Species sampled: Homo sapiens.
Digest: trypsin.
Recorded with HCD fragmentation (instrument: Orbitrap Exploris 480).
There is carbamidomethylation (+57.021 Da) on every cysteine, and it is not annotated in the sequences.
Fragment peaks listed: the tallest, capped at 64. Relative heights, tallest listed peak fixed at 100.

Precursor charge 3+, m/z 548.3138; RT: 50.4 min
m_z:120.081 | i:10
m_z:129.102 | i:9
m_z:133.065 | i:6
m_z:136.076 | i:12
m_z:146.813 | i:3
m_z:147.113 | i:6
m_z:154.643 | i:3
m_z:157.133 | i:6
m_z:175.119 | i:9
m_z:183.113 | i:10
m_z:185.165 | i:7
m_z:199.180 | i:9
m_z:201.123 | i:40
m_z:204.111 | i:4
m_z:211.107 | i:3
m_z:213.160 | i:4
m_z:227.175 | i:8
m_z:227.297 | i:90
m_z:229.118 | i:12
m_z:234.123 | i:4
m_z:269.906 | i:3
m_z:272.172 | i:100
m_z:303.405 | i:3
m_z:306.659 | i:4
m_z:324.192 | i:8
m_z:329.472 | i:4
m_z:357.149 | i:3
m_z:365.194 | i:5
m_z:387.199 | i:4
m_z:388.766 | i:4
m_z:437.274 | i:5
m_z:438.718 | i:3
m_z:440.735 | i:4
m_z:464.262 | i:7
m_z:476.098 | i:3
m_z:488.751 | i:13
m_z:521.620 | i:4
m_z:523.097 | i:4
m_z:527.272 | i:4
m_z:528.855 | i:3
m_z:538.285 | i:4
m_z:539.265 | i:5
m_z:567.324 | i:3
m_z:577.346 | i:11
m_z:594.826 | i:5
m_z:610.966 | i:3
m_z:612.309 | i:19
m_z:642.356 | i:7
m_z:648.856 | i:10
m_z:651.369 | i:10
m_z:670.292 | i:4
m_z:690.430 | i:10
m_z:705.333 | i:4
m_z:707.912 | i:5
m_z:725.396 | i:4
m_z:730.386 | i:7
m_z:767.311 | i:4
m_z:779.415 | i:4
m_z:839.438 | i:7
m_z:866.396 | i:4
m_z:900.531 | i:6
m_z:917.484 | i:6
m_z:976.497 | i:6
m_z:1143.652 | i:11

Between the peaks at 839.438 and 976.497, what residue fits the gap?
Spacing 137.059 -> histidine (H), residue mass 137.059.

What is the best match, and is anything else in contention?
EVLLLVHNLPQDPR, probability 0.99

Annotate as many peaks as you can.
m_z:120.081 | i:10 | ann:?
m_z:129.102 | i:9 | ann:?
m_z:133.065 | i:6 | ann:?
m_z:136.076 | i:12 | ann:?
m_z:146.813 | i:3 | ann:?
m_z:147.113 | i:6 | ann:?
m_z:154.643 | i:3 | ann:?
m_z:157.133 | i:6 | ann:?
m_z:175.119 | i:9 | ann:y1
m_z:183.113 | i:10 | ann:?
m_z:185.165 | i:7 | ann:int(VL-CO)
m_z:199.180 | i:9 | ann:int(LL-CO)
m_z:201.123 | i:40 | ann:a2
m_z:204.111 | i:4 | ann:?
m_z:211.107 | i:3 | ann:b2-H2O
m_z:213.160 | i:4 | ann:int(VL)
m_z:227.175 | i:8 | ann:int(LL)
m_z:227.297 | i:90 | ann:?
m_z:229.118 | i:12 | ann:b2
m_z:234.123 | i:4 | ann:?
m_z:269.906 | i:3 | ann:?
m_z:272.172 | i:100 | ann:y2
m_z:303.405 | i:3 | ann:?
m_z:306.659 | i:4 | ann:y5++
m_z:324.192 | i:8 | ann:b3-H2O
m_z:329.472 | i:4 | ann:?
m_z:357.149 | i:3 | ann:?
m_z:365.194 | i:5 | ann:int(HNL)
m_z:387.199 | i:4 | ann:y3
m_z:388.766 | i:4 | ann:?
m_z:437.274 | i:5 | ann:b4-H2O
m_z:438.718 | i:3 | ann:?
m_z:440.735 | i:4 | ann:?
m_z:464.262 | i:7 | ann:int(LVHN)
m_z:476.098 | i:3 | ann:?
m_z:488.751 | i:13 | ann:y8++
m_z:521.620 | i:4 | ann:?
m_z:523.097 | i:4 | ann:?
m_z:527.272 | i:4 | ann:?
m_z:528.855 | i:3 | ann:?
m_z:538.285 | i:4 | ann:y9++
m_z:539.265 | i:5 | ann:?
m_z:567.324 | i:3 | ann:?
m_z:577.346 | i:11 | ann:?
m_z:594.826 | i:5 | ann:y10++
m_z:610.966 | i:3 | ann:?
m_z:612.309 | i:19 | ann:y5
m_z:642.356 | i:7 | ann:?
m_z:648.856 | i:10 | ann:?
m_z:651.369 | i:10 | ann:y11++
m_z:670.292 | i:4 | ann:?
m_z:690.430 | i:10 | ann:?
m_z:705.333 | i:4 | ann:?
m_z:707.912 | i:5 | ann:y12++
m_z:725.396 | i:4 | ann:y6
m_z:730.386 | i:7 | ann:?
m_z:767.311 | i:4 | ann:?
m_z:779.415 | i:4 | ann:?
m_z:839.438 | i:7 | ann:y7
m_z:866.396 | i:4 | ann:?
m_z:900.531 | i:6 | ann:b8-H2O
m_z:917.484 | i:6 | ann:?
m_z:976.497 | i:6 | ann:y8
m_z:1143.652 | i:11 | ann:?

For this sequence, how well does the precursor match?
theoretical_mz=548.3140; error=-0.4 ppm.

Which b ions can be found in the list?
b2.

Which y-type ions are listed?
y1, y2, y3, y5, y6, y7, y8, y9, y10, y11 and y12.